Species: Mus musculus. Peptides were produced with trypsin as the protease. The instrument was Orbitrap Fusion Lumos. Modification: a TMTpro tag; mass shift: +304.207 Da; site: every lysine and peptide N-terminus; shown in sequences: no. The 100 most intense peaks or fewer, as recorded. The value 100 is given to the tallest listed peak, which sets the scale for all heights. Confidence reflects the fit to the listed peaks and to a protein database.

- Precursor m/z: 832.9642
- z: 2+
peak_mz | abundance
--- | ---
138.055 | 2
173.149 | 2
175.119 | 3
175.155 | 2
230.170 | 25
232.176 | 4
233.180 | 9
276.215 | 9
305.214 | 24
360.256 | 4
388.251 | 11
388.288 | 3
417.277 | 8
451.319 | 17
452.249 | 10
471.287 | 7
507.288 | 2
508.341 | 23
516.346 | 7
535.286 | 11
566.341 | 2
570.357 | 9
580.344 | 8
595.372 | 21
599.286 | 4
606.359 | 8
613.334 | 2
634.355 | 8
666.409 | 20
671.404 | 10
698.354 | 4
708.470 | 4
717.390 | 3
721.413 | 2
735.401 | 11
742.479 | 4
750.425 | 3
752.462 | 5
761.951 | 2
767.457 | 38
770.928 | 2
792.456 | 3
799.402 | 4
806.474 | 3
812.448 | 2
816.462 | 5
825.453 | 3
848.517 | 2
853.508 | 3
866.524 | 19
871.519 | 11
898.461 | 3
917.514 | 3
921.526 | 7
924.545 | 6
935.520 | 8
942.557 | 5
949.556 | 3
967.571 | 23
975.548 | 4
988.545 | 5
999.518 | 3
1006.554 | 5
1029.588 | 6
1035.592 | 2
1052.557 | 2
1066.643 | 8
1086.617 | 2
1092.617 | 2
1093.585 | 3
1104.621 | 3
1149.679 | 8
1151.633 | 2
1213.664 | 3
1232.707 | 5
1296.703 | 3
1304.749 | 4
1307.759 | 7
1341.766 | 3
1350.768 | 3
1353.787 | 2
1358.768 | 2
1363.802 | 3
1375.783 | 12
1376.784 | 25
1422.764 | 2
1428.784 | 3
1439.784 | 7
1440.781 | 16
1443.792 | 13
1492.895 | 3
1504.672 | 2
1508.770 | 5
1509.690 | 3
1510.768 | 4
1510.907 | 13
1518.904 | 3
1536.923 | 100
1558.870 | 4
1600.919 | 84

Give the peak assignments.
451.319 [y1], 508.341 [y2], 595.372 [y3], 666.409 [y4], 767.457 [y5], 866.524 [y6], 967.571 [y7], 1066.643 [y8], 1213.664 [y9], 452.249 [b1], 599.286 [b2], 698.354 [b3], 799.402 [b4], 898.461 [b5], 999.518 [b6], 750.425 [y5-NH3], 848.517 [y6-H2O], 949.556 [y7-H2O], 1149.679 [y9-CH4SO], 535.286 [b2-CH4SO], 634.355 [b3-CH4SO], 735.401 [b4-CH4SO], 935.520 [b6-CH4SO], 1006.554 [b7-CH4SO], 1093.585 [b8-CH4SO], 305.214 [whole tag]

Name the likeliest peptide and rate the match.
- M[Oxidation]M[Oxidation]VTVTASGK - firm, 99%